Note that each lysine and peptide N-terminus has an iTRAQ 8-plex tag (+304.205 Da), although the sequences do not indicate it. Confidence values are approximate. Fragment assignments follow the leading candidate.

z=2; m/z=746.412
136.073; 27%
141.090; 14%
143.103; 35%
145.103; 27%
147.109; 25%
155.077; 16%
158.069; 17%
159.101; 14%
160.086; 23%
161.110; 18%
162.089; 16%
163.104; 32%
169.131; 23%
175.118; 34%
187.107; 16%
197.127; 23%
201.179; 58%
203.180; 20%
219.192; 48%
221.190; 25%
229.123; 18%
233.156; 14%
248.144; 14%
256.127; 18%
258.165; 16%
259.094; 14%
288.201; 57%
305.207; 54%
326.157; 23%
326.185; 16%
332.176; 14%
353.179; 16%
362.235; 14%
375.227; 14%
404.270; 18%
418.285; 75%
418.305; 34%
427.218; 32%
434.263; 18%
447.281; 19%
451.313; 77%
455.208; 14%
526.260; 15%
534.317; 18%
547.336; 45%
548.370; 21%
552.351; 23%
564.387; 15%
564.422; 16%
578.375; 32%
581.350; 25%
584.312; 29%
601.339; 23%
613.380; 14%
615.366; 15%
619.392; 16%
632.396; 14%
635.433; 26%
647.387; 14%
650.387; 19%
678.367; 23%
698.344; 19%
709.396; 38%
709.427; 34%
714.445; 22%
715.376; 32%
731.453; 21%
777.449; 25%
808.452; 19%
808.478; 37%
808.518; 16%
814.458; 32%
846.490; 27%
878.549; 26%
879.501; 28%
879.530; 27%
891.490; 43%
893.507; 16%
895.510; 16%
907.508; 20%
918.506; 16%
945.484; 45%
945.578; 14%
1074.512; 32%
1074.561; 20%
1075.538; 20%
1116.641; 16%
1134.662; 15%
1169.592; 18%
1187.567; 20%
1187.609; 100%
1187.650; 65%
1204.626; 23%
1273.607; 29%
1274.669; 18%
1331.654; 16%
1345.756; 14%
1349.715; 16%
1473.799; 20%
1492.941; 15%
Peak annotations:
175.118: y1
288.201: y2
601.339: y5
715.376: y6
814.458: y7
945.484: y8
1074.512: y9
418.305: b1
547.336: b2
678.367: b3
777.449: b4
891.490: b5
1204.626: b8
584.312: y5-NH3
698.344: y6-NH3
1187.609: b8-NH3
650.387: a3
427.218: internal PSEI
Peptide: LEMVNPSEIR (secure, 99%)
Modified residues: only the fixed ones
Bond coverage: 7 of 9
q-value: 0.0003
Protein match: Aminotransferase (TEU_09920, A0A097QVX0)
Species: Thermococcus eurythermalis

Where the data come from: The material is from Thermococcus eurythermalis. Quantitative proteomics of the hyperthermophilic, piezophilic archaeon Thermococcus eurythermalis A501 under extreme stresses, here high hydrostatic pressure. Cells grown at 40 MPa (at 85°C and 95°C) were compared with the optimal condition (85°C, pH 7, 2.3% NaCl, 10 MPa), using quadruplicate cultures and 8-plex iTRAQ labelling. The sample: strain: A501; material: cells; medium: Thermococcales rich medium; genome: CP008887-CP008888. Proteins were proteolysed with trypsin. The mass spectrometer was TripleTOF 5600.